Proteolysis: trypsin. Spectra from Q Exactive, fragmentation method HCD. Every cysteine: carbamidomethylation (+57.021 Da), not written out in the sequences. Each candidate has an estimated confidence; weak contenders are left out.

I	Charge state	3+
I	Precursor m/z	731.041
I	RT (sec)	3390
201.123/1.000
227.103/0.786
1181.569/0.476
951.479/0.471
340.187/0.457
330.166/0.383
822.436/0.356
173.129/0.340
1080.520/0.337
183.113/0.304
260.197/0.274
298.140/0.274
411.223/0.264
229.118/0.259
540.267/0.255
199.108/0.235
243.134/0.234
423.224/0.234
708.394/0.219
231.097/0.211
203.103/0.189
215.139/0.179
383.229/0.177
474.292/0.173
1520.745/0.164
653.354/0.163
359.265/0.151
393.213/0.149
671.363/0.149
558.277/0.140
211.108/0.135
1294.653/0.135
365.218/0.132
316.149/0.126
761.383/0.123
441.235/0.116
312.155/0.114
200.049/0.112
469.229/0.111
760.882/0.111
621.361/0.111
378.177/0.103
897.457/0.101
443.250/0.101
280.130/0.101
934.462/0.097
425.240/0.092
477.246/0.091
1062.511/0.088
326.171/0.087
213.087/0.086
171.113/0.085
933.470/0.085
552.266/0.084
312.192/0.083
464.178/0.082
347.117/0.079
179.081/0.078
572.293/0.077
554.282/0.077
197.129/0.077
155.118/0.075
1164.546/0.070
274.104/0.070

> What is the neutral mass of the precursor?
(m/z − 1.00728) × 3 = 2190.101 Da.

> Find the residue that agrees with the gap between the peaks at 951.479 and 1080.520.
The interval measures 129.041 and matches glutamate (E), residue mass 129.043.

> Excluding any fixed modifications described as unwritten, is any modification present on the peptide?
No, none.

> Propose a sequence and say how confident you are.
EVSIELPEITEENSFDVLK [very high]

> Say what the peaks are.
y2 260.197, y3 359.265, y4 474.292, y5 621.361, y6 708.394, y7 822.436, y8 951.479, y9 1080.520, y10 1181.569, y11 1294.653, y13 1520.745, y13++ 760.882, b2 229.118, b3 316.149, b5 558.277, b6 671.363, b8 897.457, y8-H2O 933.470, y9-H2O 1062.511, y10-NH3 1164.546, b2-H2O 211.108, b3-H2O 298.140, b4-H2O 411.223, b5-H2O 540.267, b6-H2O 653.354, a2 201.123, internal IT-H2O 197.129, internal PE-CO 199.108, internal TE-CO 203.103, internal TE-H2O 213.087, internal IT 215.139, internal PE 227.103, internal TE 231.097, internal IE 243.134, internal SIE-H2O 312.155, internal SIE 330.166, internal ELP 340.187, internal PEIT 441.235, internal SIEL 443.250, internal NSFD 464.178, internal ELPE 469.229, y13++ isotope 761.383

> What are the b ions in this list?
b2, b3, b5, b6 and b8.

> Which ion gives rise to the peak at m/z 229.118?
The peak at m/z 229.118 belongs to b2, i.e. the first 2 residues (EV), charge 1+.